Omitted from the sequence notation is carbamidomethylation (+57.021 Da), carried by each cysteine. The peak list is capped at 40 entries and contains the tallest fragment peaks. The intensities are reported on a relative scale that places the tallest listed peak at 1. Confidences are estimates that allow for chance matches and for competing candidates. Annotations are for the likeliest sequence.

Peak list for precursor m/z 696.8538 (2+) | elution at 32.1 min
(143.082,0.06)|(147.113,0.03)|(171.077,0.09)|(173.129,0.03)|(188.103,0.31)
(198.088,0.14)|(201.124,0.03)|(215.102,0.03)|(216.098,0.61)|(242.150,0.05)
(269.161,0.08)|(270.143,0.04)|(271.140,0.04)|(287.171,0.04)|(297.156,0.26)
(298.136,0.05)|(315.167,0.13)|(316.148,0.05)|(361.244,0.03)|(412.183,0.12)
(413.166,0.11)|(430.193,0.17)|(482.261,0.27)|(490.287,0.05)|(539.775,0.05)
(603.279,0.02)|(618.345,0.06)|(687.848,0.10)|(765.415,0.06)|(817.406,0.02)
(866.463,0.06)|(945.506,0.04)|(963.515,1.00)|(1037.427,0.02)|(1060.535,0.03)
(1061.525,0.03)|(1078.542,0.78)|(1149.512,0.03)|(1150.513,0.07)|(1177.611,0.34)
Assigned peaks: y1 147.113 | y3 361.244 | y4 490.287 | y5 618.345 | y6 765.415 | y7 866.463 | y8 963.515 | y8²⁺ 482.261 | y9 1078.542 | y9²⁺ 539.775 | y10 1177.611 | b2 216.098 | b3 315.167 | b4 430.193 | y8-H2O 945.506 | y9-H2O 1060.535 | y9-NH3 1061.525 | b2-H2O 198.088 | b3-H2O 297.156 | b4-H2O 412.183 | b4-NH3 413.166 | a2 188.103 | a3 287.171 | parent-H2O²⁺ 687.848 | int TV-CO 173.129 | int TV 201.124 | int VD 215.102 | int TVD 316.148 | int PTFQE 603.279
Peptide matches: {"NTVDPTFQETLK": "firm"}
Modifications: none; Molecular formula: C61H97N15O22; Theoretical neutral mass: 1391.6933 Da; Explained intensity: 90%; Precursor neutral mass: 1391.693 Da

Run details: Conditions of this sample: run type: standard. Dissociation method: HCD. Source: synthetic peptides.